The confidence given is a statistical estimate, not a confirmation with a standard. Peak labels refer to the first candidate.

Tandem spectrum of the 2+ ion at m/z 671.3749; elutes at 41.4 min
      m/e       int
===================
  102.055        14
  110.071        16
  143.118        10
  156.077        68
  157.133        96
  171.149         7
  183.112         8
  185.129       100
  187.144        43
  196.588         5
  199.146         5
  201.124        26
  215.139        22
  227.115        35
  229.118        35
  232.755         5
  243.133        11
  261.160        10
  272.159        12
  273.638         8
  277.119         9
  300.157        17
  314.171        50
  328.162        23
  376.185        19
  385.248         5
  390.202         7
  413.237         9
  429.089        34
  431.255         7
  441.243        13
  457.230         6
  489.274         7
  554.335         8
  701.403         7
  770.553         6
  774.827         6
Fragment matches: {"y1": 156.08, "y2": 227.12, "y3": 328.16, "y4": 441.24, "y5": 554.34, "y6": 701.40, "b2": 185.13, "b3": 314.17, "b4": 413.24, "a2": 157.13, "a4": 385.25, "internal VV-CO": 171.15, "internal LT-CO": 187.14, "internal VV": 199.15, "internal EV-CO": 201.12, "internal LT": 215.14, "internal EV": 229.12, "internal LE": 243.13, "internal FL": 261.16, "internal EF": 277.12, "internal VEF": 376.19, "internal EFL": 390.20, "internal EVVE": 457.23, "internal VEFL": 489.27, "imm E": 102.06, "imm H": 110.07}
Candidate peptides:
#1 ALEVVEFLLTAH 99%
Molecular formula: C63H100N14O18 | Share of listed intensity explained: 85% | Observed mass: 1340.735 Da | Specificity: one end was not made by the enzyme

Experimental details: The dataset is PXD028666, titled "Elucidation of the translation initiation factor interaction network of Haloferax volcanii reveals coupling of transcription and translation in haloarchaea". Sampled organism(s): Haloferax volcanii. The study maps the protein-protein interaction network of archaeal translation initiation factors and RNA polymerase subunits in Haloferax volcanii. N-terminally His6-tagged baits were overproduced in deletion or wild-type strains, affinity isolated under high salt, and co-isolated proteins identified by LC-MS/MS, with DHFR-overproducing and empty-vector strains as negative controls, in three biological replicates. The digestion used trypsin. Spectra were acquired by HCD fragmentation; the instrument was LTQ Orbitrap Velos.